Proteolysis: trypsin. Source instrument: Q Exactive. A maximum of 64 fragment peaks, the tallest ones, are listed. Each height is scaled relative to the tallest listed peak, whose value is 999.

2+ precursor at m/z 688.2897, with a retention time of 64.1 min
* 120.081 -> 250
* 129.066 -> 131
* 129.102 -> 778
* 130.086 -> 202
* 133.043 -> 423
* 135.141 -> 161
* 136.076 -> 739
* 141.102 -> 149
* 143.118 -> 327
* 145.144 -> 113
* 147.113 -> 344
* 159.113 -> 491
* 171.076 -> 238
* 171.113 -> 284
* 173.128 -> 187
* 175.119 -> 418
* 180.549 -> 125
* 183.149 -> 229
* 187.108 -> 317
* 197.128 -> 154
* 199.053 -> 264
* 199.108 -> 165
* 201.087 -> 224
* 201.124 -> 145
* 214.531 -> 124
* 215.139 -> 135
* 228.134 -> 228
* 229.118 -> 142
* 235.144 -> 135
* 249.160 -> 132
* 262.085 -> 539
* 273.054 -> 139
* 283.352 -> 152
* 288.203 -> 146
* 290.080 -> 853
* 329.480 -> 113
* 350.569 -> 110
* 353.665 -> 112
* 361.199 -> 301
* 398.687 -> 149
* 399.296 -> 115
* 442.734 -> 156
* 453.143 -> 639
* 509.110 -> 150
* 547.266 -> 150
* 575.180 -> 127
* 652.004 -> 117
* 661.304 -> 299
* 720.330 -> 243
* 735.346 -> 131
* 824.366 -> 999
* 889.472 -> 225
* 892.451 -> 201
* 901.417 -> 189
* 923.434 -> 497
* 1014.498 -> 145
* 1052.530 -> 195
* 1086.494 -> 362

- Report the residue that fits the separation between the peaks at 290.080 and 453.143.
  The match is tyrosine (Y): gap 163.063, residue mass 163.063.

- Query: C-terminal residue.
  Arginine, R.

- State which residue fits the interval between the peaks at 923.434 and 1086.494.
  The peaks are 163.060 apart, matching tyrosine (Y) with residue mass 163.063.

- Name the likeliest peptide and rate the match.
  C(cam)EYVYNGEWR
Estimated confidence: very high, 99%
Alternatives: nothing close

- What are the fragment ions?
  175.119 = y1, 361.199 = y2, 547.266 = y4, 661.304 = y5, 824.366 = y6, 923.434 = y7, 1086.494 = y8, 290.080 = b2, 453.143 = b3, 133.043 = a1, 262.085 = a2, 136.076 = immonium Y

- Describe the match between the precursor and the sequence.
  Calculated m/z 688.2904 implies an error of -1.0 ppm.

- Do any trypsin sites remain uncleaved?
  Count: 0.

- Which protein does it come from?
  MACPF domain-containing protein (A0A8C4EN75), residues 140 to 149.

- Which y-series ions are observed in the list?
  y1, y2, y4, y5, y6, y7 and y8.